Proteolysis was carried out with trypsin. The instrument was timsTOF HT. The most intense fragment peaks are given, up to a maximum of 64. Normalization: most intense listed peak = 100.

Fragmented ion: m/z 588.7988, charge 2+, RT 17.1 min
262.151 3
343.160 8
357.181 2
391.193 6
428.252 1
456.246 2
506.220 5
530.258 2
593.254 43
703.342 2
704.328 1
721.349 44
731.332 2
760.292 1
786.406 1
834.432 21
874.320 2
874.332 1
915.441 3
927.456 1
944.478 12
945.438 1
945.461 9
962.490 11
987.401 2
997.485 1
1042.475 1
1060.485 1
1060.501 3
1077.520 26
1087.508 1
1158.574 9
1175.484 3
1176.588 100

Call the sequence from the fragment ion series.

The neutral mass calculated from the precursor m/z 588.7988 and charge 2+ is 1175.583 Da.

y fragments, read from the C-terminus, starting with one water and one proton (19.018):
y2 262.151: +243.133 = tentatively D + K, or R + S, order unknown
y3 391.193: +129.042 = tentatively E
y4 506.220: +115.027 = D
y5 593.254: +87.034 = S
y6 721.349: +128.095 = K
y7 834.432: +113.083 = L/I
y8 962.490: +128.058 = Q
y9 1077.520: +115.030 = D
Step from the last y ion to MH+: 99.07 = V

Take a proton (1.007) as the start and read the b series from the N-terminus:
b ion 343.160: +342.153 = a gap (residues unknown)
b ion 456.246: +113.086 = L/I
b ion 786.406: +330.160 = a gap (residues unknown)
b ion 915.441: +129.035 = tentatively E
How far from the last b ion to MH+ minus water? 243.14 = tentatively D + K, or R + S, order unknown

What the steps support is VDQLKSD{129.035}{243.133}; they leave the rest open. L = Leu or Ile.

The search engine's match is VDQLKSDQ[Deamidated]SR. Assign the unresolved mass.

- Q[Deamidated]: calculated 129.043, observed 129.035
- SR: calculated 243.133, observed 243.133
Whole peptide: calculated 1175.578 Da, measured 1175.583.

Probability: 0.99
Peak identities:
y2	262.15
b3	343.16
y3	391.19
a4	428.25
b4	456.25
y4	506.22
y9-H2O++	530.26
y5	593.25
y6-H2O	703.34
y6-NH3	704.33
y6	721.35
b7	786.41
y7	834.43
b8	915.44
y8-H2O	944.48
y8-NH3	945.46
y8	962.49
y9-NH3	1060.49
y9	1077.52
parent	1176.59